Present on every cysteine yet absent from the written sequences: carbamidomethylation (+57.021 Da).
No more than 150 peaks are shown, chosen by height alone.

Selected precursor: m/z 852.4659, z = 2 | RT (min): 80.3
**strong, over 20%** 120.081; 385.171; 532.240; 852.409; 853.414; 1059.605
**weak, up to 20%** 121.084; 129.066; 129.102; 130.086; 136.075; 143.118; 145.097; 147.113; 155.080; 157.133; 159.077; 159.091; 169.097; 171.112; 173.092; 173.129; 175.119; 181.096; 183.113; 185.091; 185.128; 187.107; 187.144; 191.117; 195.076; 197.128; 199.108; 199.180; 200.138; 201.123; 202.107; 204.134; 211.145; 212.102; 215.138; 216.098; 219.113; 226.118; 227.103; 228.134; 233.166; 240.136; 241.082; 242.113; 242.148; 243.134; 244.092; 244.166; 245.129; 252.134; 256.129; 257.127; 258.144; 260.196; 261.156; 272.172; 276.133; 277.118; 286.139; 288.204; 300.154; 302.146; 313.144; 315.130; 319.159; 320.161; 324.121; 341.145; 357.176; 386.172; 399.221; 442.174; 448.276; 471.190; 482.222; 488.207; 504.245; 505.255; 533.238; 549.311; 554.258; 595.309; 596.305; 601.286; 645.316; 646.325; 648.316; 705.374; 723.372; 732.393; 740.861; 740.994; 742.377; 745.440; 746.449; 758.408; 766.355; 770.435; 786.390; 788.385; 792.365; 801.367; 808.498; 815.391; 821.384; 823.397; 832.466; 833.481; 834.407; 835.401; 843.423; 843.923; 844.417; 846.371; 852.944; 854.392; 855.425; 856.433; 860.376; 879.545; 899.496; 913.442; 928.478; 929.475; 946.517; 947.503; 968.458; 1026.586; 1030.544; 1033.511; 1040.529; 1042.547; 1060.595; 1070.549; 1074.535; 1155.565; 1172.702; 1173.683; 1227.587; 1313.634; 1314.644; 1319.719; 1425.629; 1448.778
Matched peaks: y1 at 147.113, y2 at 260.196, y4 at 448.276, y7 at 745.440, y8 at 832.466, y9 at 946.517, y10 at 1059.605, y11 at 1172.702, y13 at 1448.778, b2 at 256.129, b3 at 385.171, b4 at 532.240, b5 at 645.316, b6 at 758.408, y1-H2O at 129.102, y1-NH3 at 130.086, b7-NH3 at 855.425, a2 at 228.134, a3 at 357.176, a4 at 504.245, SPT internal at 286.139, PTVT internal at 399.221, imm(F) at 120.081, imm(F) M+1 at 121.084, b3 M+1 at 386.172, y7 M+1 at 746.449, b7-NH3 M+1 at 856.433
Putative peptide: [Delta:H(2)C(2)]-TQEFILNSPTVTSIK 90%
Monoisotopic mass: 1702.9142 Da
Precursor error: +1.8 ppm
Matched intensity: 28%
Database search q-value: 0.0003
Neutral mass: 1702.917 Da

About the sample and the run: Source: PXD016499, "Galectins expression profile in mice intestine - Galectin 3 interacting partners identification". In terms of species, the sample is from Mus musculus. Sample conditions: strain: C57BL/6; material: jejunum enterocytes. Digestion protease: trypsin. The fragmentation method was HCD.